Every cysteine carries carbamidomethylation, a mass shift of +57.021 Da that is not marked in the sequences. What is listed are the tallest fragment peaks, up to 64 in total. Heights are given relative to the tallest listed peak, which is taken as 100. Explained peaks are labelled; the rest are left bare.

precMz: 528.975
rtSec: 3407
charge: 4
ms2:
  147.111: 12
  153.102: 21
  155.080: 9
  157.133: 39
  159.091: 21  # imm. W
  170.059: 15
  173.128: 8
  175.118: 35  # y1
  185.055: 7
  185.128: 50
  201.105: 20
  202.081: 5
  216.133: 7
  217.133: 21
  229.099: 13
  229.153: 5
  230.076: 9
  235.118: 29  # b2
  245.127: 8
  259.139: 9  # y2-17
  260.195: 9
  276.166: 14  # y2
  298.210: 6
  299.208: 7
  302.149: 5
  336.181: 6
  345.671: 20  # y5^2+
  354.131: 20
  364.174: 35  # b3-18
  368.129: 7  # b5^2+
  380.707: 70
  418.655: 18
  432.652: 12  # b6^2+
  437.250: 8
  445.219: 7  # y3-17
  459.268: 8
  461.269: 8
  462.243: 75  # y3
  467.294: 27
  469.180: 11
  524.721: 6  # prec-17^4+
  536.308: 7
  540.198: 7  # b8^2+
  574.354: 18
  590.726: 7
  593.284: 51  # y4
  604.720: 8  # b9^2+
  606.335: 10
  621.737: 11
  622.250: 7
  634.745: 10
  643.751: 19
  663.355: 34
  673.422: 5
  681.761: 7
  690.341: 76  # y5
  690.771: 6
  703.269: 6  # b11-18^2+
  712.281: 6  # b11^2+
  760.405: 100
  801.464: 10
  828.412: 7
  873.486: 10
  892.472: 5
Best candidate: HPFWEETNESKPMWTR, carrying a calcium ion in place of two protons (+37.947 Da) at an undetermined site (prob. 90%)
Observed mass: 2111.871 Da

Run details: The sample material stems from Nitrospira moscoviensis. Sample details: run type: fraction series; strain: M-1; genome: NZ_CP011801.1; material: cells; medium: NOB mineral salts medium with nitrite; setting: membrane bioreactor, steady state; extract: soluble protein fraction, high pH reversed-phase fractionated; fraction: high pH fraction 8. Peptides were generated by digestion with trypsin. MS instrument: Q Exactive.